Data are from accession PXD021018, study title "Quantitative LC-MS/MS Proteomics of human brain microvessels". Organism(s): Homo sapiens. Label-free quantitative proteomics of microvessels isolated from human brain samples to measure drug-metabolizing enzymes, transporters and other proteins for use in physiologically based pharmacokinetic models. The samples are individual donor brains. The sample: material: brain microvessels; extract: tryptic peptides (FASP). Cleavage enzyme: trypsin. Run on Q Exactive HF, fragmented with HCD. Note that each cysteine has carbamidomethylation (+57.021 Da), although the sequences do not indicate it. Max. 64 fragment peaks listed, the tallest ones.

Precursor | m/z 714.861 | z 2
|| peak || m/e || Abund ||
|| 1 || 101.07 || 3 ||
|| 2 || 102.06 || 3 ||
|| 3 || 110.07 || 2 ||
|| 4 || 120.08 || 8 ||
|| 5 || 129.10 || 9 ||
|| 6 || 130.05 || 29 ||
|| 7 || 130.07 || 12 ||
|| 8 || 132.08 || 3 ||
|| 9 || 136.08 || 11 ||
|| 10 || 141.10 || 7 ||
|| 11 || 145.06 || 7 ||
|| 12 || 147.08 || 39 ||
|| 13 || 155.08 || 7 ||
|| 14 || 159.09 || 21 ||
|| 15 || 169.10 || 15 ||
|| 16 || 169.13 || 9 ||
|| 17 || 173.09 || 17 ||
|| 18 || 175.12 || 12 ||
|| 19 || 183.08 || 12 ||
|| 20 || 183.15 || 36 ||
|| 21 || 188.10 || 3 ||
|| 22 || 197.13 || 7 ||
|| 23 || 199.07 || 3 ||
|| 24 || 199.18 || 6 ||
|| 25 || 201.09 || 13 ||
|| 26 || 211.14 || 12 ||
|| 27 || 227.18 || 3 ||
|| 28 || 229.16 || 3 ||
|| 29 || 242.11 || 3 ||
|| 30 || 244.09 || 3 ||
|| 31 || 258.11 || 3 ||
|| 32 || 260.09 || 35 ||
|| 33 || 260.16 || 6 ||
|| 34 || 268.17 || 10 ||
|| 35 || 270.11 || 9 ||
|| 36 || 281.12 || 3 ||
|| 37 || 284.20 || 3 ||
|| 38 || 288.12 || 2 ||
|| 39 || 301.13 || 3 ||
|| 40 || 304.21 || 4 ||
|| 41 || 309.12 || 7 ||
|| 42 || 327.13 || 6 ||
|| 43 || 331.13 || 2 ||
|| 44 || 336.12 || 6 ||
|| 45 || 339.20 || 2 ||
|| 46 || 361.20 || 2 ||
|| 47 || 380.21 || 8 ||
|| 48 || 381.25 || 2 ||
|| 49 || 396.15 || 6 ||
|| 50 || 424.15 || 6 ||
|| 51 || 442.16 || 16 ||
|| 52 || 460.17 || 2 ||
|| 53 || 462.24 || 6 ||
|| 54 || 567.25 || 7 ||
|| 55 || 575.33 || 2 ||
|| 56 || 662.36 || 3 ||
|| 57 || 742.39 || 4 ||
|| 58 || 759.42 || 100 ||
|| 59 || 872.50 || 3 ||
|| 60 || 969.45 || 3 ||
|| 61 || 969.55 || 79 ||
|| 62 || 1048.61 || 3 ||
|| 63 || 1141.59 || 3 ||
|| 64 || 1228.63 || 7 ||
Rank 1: EASGDPIPSITWR
How sure: 99%
Also possible: none in contention
Mods: none; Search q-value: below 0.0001; Neutral mass: 1427.707 Da; Specificity: one end was not made by the enzyme; Residues the ladder does not order: E1-A2, G4-D5
Fragment ions: 102.06 -> a_1 | 145.06 -> internal SG | 159.09 -> immonium W | 173.09 -> a_2 | 175.12 -> y_1 | 183.08 -> b_2-H2O | 183.15 -> internal PI-CO | 201.09 -> b_2 | 211.14 -> internal PI | 260.09 -> internal SGD | 270.11 -> b_3-H2O | 288.12 -> b_3 | 327.13 -> b_4-H2O | 331.13 -> internal ASGD | 361.20 -> y_2 | 380.21 -> y_6++ | 442.16 -> b_5-H2O | 460.17 -> b_5 | 462.24 -> y_3 | 575.33 -> y_4 | 662.36 -> y_5 | 742.39 -> y_6-NH3 | 759.42 -> y_6 | 872.50 -> y_7 | 969.55 -> y_8 | 1228.63 -> y_11